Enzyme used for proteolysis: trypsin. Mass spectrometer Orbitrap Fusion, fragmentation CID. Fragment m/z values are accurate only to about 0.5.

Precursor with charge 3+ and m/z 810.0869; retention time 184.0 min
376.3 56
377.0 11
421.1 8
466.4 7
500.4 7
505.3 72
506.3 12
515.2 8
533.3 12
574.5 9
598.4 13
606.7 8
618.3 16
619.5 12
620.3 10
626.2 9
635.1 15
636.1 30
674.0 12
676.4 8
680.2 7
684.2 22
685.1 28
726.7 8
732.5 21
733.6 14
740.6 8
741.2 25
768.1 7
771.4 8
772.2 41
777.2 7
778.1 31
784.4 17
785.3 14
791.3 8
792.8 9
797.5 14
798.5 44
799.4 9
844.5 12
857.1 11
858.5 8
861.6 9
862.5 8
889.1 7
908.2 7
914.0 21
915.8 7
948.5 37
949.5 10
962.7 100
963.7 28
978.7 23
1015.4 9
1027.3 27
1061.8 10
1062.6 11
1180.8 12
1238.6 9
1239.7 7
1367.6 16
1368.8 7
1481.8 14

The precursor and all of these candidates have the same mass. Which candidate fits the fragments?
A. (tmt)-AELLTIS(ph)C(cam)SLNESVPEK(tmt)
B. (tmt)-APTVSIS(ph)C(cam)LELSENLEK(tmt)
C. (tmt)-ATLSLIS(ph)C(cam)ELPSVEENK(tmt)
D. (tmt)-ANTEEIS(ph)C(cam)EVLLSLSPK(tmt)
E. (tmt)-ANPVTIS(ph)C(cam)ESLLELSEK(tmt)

B, that is, (tmt)-APTVSIS(ph)C(cam)LELSENLEK(tmt).

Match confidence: fairly confident
Fragment annotation: 962.7: b15++, 505.3: y2, 376.3: y1, 798.5: b6, 948.5: y6, 1027.3: b16++, 684.2: b10++, 732.5: y10++ or y4, 784.4: b12++, 618.3: y3, 1367.6: b10, 598.4: b4, 506.3: y2 iso1, 857.1: b14-H3PO4++, 949.5: y6 iso1, 861.6: y5, 799.4: b6 iso1, 1238.6: b9, 1239.7: b9 iso1, 915.8: y13++